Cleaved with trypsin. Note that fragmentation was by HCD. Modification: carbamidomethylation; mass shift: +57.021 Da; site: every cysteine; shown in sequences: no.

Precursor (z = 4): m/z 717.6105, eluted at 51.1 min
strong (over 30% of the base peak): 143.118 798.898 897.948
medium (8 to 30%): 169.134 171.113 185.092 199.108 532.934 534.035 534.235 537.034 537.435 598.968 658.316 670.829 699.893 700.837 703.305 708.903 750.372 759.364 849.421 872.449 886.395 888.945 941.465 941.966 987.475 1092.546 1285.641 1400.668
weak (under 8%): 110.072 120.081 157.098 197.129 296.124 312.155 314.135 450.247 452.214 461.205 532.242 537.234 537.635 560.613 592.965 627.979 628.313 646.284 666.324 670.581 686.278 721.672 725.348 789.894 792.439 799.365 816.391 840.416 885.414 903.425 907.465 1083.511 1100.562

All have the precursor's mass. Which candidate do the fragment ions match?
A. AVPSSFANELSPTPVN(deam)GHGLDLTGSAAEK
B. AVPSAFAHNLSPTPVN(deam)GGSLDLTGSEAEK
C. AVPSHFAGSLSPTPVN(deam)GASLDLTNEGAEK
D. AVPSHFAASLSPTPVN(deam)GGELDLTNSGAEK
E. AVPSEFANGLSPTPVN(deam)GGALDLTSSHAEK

(E)
b and y ion matches: 3 for A, 1 for B, 1 for C, 1 for D and 18 for E.

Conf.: near certain, 99%
Peak labels:
Imm-H	110.072
Imm-F	120.081
a2	143.118
internal PS-28	157.098
internal VP-28	169.134
b2	171.113
internal PS	185.092
internal VP	197.129
internal PT	199.108
internal PSE-18	296.124
internal PVN(deam)	312.155
internal PSE	314.135
internal PSEF	461.205
internal PSEFA	532.242
y16^3+	532.934
y18^3+	598.968
y19^3+	627.979
y19^3+ isotope	628.313
internal PSEFAN	646.284
y6	658.316
y14^2+	700.837
y15^2+	750.372
y7	759.364
y16-18^2+	789.894
y16^2+	798.898
b8-17	799.365
b8	816.391
y17-18^2+	840.416
y17^2+	849.421
y8	872.449
y18-18^2+	888.945
y18^2+	897.948
y19^2+	941.465
y19^2+ isotope	941.966
y9	987.475
y10	1100.562
y13	1285.641
y14	1400.668